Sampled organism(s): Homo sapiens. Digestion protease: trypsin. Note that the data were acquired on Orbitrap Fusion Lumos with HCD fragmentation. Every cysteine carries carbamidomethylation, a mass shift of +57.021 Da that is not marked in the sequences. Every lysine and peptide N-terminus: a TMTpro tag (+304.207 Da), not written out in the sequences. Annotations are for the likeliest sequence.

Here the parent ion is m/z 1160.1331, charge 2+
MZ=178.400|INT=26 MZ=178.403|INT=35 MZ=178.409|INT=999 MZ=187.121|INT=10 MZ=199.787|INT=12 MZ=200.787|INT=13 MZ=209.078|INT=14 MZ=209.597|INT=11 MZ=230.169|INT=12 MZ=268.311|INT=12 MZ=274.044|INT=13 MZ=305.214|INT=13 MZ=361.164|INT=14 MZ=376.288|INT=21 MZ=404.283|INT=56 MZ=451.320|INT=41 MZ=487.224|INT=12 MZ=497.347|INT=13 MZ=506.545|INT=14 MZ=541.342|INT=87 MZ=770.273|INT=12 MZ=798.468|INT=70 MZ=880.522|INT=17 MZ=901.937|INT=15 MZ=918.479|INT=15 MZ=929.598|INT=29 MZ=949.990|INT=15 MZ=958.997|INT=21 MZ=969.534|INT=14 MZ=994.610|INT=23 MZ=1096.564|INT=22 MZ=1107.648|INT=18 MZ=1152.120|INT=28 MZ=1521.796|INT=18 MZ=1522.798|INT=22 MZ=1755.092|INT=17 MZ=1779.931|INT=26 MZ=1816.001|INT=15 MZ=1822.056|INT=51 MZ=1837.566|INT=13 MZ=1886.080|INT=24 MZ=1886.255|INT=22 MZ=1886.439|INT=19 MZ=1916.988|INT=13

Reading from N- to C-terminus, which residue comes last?
K (lysine).

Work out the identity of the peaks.
whole tag	305.214
a(1)	376.288
b(1)	404.283
y(1)	451.320
b(2)	541.342
y(4)	798.468
b(5)	880.522
y(14)-17^2	949.990
y(6)	969.534
b(7)	1107.648
b(11)	1521.796
b(11) iso1	1522.798

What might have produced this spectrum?
VHPEIINENGNPSYK, probability 99%